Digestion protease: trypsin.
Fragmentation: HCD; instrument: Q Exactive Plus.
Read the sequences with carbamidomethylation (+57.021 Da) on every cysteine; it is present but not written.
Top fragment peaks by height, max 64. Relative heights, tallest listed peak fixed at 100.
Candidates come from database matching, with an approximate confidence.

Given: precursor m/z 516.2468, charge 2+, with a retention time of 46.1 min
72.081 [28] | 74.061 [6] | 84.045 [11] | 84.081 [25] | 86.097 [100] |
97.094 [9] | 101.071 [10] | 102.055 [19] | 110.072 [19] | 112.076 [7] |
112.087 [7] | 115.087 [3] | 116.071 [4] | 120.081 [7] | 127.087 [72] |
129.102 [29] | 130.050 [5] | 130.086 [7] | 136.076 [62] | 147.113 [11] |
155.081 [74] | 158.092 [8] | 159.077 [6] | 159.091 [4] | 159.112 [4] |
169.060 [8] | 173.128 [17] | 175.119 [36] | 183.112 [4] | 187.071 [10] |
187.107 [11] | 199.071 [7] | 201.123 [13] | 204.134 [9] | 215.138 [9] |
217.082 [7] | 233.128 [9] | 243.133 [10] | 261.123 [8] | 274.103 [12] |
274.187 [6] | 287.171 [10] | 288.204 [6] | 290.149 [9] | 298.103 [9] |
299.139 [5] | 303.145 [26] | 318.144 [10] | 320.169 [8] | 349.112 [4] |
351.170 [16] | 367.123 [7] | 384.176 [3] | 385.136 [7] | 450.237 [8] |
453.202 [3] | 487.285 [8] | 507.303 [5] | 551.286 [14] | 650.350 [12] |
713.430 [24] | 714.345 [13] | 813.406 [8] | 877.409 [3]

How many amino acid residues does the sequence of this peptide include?
Peptide length = 9 residues.

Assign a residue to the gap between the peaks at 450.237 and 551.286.
The distance between the peaks is 101.049, which fits the residue mass of threonine (T), 101.048.

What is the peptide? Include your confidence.
1. GPYYTVM[Oxidation]GK, very high, 99%

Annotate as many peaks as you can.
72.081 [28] imm. V | 74.061 [6] imm. T | 84.045 [11] ? | 84.081 [25] imm. K-NH3 | 86.097 [100] ? |
97.094 [9] ? | 101.071 [10] ? | 102.055 [19] ? | 110.072 [19] ? | 112.076 [7] ? |
112.087 [7] ? | 115.087 [3] ? | 116.071 [4] ? | 120.081 [7] ? | 127.087 [72] a2 |
129.102 [29] y1-H2O | 130.050 [5] ? | 130.086 [7] y1-NH3 | 136.076 [62] imm. Y | 147.113 [11] y1 |
155.081 [74] b2 | 158.092 [8] ? | 159.077 [6] ? | 159.091 [4] ? | 159.112 [4] ? |
169.060 [8] ? | 173.128 [17] ? | 175.119 [36] ? | 183.112 [4] ? | 187.071 [10] ? |
187.107 [11] y2-NH3 | 199.071 [7] ? | 201.123 [13] ? | 204.134 [9] y2 | 215.138 [9] ? |
217.082 [7] ? | 233.128 [9] ? | 243.133 [10] ? | 261.123 [8] ? | 274.103 [12] ? |
274.187 [6] ? | 287.171 [10] y3-CH4SO | 288.204 [6] ? | 290.149 [9] a3 | 298.103 [9] ? |
299.139 [5] ? | 303.145 [26] ? | 318.144 [10] b3 | 320.169 [8] ? | 349.112 [4] ? |
351.170 [16] y3 | 367.123 [7] ? | 384.176 [3] ? | 385.136 [7] ? | 450.237 [8] y4 |
453.202 [3] ? | 487.285 [8] y5-CH4SO | 507.303 [5] ? | 551.286 [14] y5 | 650.350 [12] y6-CH4SO |
713.430 [24] ? | 714.345 [13] y6 | 813.406 [8] ? | 877.409 [3] y7

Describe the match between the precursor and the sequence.
The m/z calculates to 516.2470, so the error is -0.3 ppm.